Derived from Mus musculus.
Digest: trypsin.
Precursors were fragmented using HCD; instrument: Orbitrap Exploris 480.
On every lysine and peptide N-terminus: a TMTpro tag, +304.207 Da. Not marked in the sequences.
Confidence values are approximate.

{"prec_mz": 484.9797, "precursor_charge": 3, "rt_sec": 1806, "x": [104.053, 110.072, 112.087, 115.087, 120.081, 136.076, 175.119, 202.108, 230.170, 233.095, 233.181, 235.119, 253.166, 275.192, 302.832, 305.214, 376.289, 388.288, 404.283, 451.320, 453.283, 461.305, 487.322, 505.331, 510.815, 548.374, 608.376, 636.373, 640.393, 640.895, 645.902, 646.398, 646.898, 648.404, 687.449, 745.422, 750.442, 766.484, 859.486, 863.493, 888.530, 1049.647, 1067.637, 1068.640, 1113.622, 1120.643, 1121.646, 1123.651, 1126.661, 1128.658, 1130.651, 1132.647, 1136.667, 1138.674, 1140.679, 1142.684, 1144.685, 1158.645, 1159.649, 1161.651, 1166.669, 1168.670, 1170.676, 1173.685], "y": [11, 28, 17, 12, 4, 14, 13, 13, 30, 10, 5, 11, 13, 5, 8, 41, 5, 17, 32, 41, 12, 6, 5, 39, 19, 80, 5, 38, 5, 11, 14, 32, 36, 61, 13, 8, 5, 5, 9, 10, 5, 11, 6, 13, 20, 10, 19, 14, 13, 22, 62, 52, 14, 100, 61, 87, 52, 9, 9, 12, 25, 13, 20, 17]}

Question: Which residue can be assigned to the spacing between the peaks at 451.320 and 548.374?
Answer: Gap: 97.054 | Match: proline (P) | Residue mass: 97.053

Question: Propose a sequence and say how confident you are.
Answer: VTMLRPK (0.99)

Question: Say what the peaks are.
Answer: 451.320 is y(1); 548.374 is y(2); 1049.647 is y(6); 404.283 is b(1); 505.331 is b(2); 636.373 is b(3); 453.283 is b(5)²⁺; 687.449 is y(3)-NH3; 487.322 is b(2)-H2O; 888.530 is b(5)-NH3; 376.289 is a(1); 608.376 is a(3); 104.053 is immonium M; 112.087 is immonium R-NH3; 305.214 is tag ion

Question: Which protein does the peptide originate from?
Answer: Double-strand break repair protein MRE11 (Mre11, Q61216), residues 198 to 204.

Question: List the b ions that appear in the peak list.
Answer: b1, b2, b3 and b5.

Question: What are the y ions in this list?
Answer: y1, y2 and y6.

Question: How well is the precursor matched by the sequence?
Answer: The error is +2.0 ppm relative to the theoretical m/z of 484.9787.